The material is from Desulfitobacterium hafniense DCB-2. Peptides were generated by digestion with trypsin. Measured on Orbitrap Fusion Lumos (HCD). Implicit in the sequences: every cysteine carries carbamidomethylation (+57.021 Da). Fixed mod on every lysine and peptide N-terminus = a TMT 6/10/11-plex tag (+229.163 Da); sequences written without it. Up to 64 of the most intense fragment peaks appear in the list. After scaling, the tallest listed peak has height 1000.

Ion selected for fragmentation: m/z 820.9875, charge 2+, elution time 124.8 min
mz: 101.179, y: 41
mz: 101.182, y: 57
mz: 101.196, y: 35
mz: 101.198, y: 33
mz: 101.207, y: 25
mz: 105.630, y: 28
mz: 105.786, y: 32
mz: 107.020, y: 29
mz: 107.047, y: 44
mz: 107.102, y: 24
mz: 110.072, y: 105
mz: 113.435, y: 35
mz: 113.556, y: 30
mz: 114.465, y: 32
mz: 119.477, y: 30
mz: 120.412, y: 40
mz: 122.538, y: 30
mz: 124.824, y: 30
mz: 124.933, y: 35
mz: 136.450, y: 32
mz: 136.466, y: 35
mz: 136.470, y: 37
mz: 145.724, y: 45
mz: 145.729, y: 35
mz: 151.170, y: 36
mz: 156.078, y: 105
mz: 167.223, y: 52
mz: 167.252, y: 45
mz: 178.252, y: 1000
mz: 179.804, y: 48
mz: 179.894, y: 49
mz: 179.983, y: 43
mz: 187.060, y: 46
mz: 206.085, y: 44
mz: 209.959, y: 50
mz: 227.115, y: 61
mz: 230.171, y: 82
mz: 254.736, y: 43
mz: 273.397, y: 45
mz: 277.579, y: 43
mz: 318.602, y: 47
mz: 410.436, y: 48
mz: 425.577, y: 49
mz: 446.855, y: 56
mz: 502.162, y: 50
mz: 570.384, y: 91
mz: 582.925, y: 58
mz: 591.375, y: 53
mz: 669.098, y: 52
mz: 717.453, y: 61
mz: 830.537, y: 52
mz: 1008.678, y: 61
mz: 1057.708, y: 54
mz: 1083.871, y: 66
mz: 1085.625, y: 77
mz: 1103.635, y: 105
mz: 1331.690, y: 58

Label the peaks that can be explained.
y1 (156.078) | y2 (227.115) | b3 (570.384) | b4 (717.453) | b5 (830.537) | b8 (1103.635) | b8-H2O (1085.625) | immonium H (110.072) | tag ion (230.171)

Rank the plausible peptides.
ILNFIEGSVLVAH 0.99

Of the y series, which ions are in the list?
y1 and y2.

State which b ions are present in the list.
b3, b4, b5 and b8.

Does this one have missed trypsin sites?
No missed cleavages.